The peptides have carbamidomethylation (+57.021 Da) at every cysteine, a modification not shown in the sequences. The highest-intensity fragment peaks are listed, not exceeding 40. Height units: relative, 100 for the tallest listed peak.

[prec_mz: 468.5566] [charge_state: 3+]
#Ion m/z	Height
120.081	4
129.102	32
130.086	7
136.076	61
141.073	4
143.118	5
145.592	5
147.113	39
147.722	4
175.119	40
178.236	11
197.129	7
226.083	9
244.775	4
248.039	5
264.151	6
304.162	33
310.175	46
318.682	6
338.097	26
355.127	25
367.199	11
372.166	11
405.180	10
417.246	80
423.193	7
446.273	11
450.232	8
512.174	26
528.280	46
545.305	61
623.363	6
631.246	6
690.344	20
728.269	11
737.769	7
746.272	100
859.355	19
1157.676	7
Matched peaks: 175.119 y1 +R, 304.162 y2 +E, 417.246 y3 +L, 545.305 y4 +Q, 372.166 b3 +AYH, 631.246 b6 +GDS, 746.272 b7 +D, 859.355 b8 +L, 528.280 y4-NH3, 264.151 y4-H2O²⁺, 728.269 b7-H2O, 136.076 Imm-Y
Leading candidate: AYHGDSDLQLER 99%
Modifications: none
Error: +0.2 ppm
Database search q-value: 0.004
Specificity: one end was not made by the enzyme
Residues the ladder does not order: A1-H3, G4-S6

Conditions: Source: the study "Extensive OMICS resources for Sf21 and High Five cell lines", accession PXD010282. Organisms in this study: Spodoptera frugiperda and Trichoplusia ni. Recorded for this sample: strain: High Five; material: cells; extract: tryptic peptides, high pH reversed-phase prefractionated; method: MaxQuant Andromeda peak list, HCD FTMS. The protease here was trypsin. The software merged each recognised isotope cluster into one peak at charge 1.